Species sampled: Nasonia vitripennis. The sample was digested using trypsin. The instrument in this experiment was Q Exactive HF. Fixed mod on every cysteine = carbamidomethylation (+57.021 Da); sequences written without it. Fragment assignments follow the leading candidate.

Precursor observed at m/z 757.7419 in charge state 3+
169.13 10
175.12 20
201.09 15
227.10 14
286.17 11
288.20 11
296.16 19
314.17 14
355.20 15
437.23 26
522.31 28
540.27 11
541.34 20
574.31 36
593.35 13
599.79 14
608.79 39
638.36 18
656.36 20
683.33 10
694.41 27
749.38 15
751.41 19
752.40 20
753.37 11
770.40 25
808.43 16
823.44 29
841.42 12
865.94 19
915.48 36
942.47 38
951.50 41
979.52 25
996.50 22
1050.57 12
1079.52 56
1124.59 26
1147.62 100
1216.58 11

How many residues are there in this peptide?
The peptide has 20 residues.

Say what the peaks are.
175.12 → y1 +R
522.31 → y4 +PIH
593.35 → y5 +A
823.44 → y7 +ET
951.50 → y8 +Q
1050.57 → y9 +V
1147.62 → y10 +P
574.31 → y10++
638.36 → y11++ +K
751.41 → y13++ +PE
808.43 → y14++ +N
865.94 → y15++ +D
915.48 → y16++ +V
979.52 → y17++ +K
201.09 → b2 +(ac)-AS
314.17 → b3 +L
541.34 → b5 +KV
656.36 → b6 +D
770.40 → b7 +N
996.50 → b9 +PE
1124.59 → b10 +K
296.16 → b3-H2O
752.40 → b7-H2O
753.37 → b7-NH3
286.17 → a3
227.10 → internal-PE
355.20 → internal-PEK

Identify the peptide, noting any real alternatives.
- (ac)-ASLKVDNPEKPVQETAPIHR [0.99]

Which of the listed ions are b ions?
b2, b3, b5, b6, b7, b9 and b10.

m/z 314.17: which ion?
The peak at m/z 314.17 belongs to b3, i.e. the first 3 residues (ASL), charge 1+.

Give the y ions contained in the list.
y1, y4, y5, y7, y8, y9, y10, y11, y13, y14, y15, y16 and y17.

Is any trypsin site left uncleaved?
The enzyme failed to cut after K4, giving a count of 1.